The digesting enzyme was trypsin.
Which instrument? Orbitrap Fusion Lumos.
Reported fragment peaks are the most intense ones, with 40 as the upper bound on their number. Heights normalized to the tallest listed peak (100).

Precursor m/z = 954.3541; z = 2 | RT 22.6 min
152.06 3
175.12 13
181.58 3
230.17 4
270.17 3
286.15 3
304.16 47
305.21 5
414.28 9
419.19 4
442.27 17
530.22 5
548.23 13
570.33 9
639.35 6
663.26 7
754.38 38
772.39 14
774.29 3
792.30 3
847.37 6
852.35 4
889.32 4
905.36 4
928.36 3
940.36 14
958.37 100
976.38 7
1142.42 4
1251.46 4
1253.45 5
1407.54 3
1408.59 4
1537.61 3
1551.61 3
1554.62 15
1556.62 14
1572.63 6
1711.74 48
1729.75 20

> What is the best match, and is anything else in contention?
[+304.2071]-HQS[+79.9663]DPS[+79.9663]EDEDER
Posterior probability: 0.99

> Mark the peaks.
y1 175.12, y2-18 286.15, y2 304.16, tag ion 305.21, a1 414.28, y3 419.19, b1 442.27, y4-18 530.22, y4 548.23, b2 570.33, b3-98 639.35, y5 663.26, b4-98 754.38, y6-18 774.29, y6 792.30, b4 852.35, precursor-98^2 905.36, y8-98 958.37